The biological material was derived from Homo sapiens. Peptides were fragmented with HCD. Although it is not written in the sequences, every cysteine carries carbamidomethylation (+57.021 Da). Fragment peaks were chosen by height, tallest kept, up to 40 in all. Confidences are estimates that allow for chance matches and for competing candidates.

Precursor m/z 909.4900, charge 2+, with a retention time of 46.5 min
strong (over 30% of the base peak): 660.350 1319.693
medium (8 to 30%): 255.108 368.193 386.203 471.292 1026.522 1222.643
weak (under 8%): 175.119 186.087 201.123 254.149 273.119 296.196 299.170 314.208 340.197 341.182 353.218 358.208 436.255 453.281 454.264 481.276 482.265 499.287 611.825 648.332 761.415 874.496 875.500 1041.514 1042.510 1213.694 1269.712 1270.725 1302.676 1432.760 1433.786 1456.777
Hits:
- GQSLLPPVSTSFTTGGLR, probability 90%
Mods: none; Molecular formula: C80H132N22O26; Calculated monoisotopic mass: 1816.9683 Da; Mass error: -1.6 ppm; Backbone bonds with an ion: 7 of 17; Protein match: Tenascin-X (TNXB, P22105); Organism: Homo sapiens
Interpreted peaks: y13 1319.693; y13^2+ 660.350; b4-H2O 368.193; a5 471.292; y12 1222.643; b3-H2O 255.108; b4 386.203; y10 1026.522; b5 499.287; b3 273.119; b5-H2O 481.276; internal-SLL-H2O 296.196; y12^2+ 611.825; internal-SL 201.123; internal-SLL 314.208; b2 186.087; y1 175.119; b5-NH3 482.265; a4 358.208; y13-NH3 1302.676